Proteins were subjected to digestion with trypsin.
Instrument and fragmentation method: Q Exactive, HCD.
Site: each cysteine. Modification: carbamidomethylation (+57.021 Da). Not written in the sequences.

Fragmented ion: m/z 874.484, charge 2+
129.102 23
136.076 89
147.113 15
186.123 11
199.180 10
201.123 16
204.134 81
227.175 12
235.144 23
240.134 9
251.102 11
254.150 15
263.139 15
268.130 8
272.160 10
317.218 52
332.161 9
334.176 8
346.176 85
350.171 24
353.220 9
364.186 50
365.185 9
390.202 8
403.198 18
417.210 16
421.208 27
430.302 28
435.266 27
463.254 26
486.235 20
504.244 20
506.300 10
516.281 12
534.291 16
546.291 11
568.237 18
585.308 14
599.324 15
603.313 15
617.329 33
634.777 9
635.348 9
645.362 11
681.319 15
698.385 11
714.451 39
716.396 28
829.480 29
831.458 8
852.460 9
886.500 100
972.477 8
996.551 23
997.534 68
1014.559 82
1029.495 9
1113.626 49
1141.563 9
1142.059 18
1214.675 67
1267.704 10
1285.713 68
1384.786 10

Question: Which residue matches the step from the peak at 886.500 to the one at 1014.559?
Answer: Spacing 128.059 -> glutamine (Q), residue mass 128.059.

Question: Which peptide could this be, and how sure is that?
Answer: LSYVATVQGN[Deamidated]GNLLIGK - confident, 99%

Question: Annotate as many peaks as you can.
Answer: 129.102 -> y1-H2O, 136.076 -> Y immonium, 147.113 -> y1, 186.123 -> y2-H2O, 199.180 -> LL-CO internal, 201.123 -> b2, 204.134 -> y2, 227.175 -> LL internal, 235.144 -> YV-CO internal, 251.102 -> SY internal, 254.150 -> VAT-H2O internal, 263.139 -> YV internal, 272.160 -> VAT internal, 317.218 -> y3, 332.161 -> SYV-H2O internal, 334.176 -> YVA internal, 346.176 -> b3-H2O, 350.171 -> SYV internal, 364.186 -> b3, 421.208 -> SYVA internal, 430.302 -> y4, 463.254 -> b4, 506.300 -> a5, 516.281 -> b5-H2O, 534.291 -> b5, 599.324 -> y12-NH3^2, 617.329 -> b6-H2O, 714.451 -> y7, 716.396 -> b7-H2O, 829.480 -> y8, 886.500 -> y9, 997.534 -> y10-NH3, 1014.559 -> y10, 1113.626 -> y11, 1214.675 -> y12, 1267.704 -> y13-H2O, 1285.713 -> y13, 1384.786 -> y14

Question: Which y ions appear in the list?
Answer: y1, y2, y3, y4, y7, y8, y9, y10, y11, y12, y13 and y14.

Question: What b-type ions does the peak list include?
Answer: b2, b3, b4 and b5.